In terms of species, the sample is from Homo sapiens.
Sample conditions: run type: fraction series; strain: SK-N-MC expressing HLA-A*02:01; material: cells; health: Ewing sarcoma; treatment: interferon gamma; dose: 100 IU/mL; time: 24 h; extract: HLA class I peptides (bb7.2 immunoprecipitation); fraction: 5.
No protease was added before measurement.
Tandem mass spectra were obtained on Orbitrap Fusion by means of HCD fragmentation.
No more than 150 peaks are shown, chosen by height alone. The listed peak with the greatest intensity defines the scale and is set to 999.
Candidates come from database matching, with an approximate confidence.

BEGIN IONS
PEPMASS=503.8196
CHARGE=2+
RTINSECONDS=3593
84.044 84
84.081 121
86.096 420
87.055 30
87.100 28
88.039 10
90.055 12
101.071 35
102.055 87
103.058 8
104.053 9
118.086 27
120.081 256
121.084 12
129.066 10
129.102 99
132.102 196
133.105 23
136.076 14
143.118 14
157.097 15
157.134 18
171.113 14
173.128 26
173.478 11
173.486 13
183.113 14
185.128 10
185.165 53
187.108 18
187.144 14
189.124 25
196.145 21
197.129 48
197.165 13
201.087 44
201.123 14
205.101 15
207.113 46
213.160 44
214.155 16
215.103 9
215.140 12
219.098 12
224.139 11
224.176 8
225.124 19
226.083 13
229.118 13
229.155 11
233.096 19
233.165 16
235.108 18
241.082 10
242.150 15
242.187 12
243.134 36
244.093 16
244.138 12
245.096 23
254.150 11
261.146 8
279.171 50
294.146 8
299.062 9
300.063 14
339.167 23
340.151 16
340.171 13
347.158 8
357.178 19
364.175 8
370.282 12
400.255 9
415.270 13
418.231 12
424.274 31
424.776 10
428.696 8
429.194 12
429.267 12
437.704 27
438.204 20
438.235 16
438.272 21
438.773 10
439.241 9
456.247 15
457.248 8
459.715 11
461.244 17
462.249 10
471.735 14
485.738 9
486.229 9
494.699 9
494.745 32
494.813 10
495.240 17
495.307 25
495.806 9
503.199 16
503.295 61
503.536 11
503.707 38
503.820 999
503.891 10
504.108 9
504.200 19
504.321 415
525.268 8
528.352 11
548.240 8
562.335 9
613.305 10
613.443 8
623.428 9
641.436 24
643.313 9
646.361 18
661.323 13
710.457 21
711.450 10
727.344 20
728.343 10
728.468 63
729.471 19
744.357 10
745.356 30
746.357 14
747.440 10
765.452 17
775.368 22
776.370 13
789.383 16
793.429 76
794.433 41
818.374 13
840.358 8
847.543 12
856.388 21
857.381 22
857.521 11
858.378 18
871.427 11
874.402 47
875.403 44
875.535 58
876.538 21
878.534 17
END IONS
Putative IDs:
- KLKGTLSFI (firm, 99%)
Mods: none; Elemental formula: C48H83N11O12; Theoretical neutral mass: 1005.6223 Da; Precursor error: +2.4 ppm; Explained intensity: 52%; From protein: AP-3 complex subunit delta-1 (AP3D1, O14617); Position in protein: 1016-1024; Organism: Homo sapiens; Neutral mass: 1005.625 Da
Interpreted peaks:
- immonium K-NH3, 84.081
- immonium L/I, 86.096
- immonium L/I M+1, 87.100
- immonium F, 120.081
- immonium F M+1, 121.084
- y1, 132.102
- y1 M+1, 133.105
- internal-LS-CO, 173.128
- internal-LS-H2O, 183.113
- internal-TL-CO, 187.144
- internal-TL-H2O, 197.129
- internal-LS, 201.123
- internal-SF-CO, 207.113
- b4++, 214.155
- internal-TL, 215.140
- b2-H2O, 224.176
- internal-SF, 235.108
- b2, 242.187
- y2, 279.171
- b3, 370.282
- internal-LKGT, 400.255
- b8-H2O++, 429.267
- b8++, 438.272
- b8++ M+1, 438.773
- precursor-H2O++, 494.813
- precursor-NH3++, 495.307
- precursor-NH3++ M+1, 495.806
- precursor++, 503.820
- b5, 528.352
- a6, 613.443
- b6-H2O, 623.428
- b6, 641.436
- b7-H2O, 710.457
- b7, 728.468
- b7 M+1, 729.471
- y7-H2O, 747.440
- y7, 765.452
- a8, 847.543
- b8-H2O, 857.521
- b8, 875.535
- b8 M+1, 876.538
- y8, 878.534
Probably co-isolated: TMVDTLQEA (2+), giving y1 90.055, y2 219.098, b2 233.096, y3 347.158, b5 548.240, b6 661.323, b7 789.383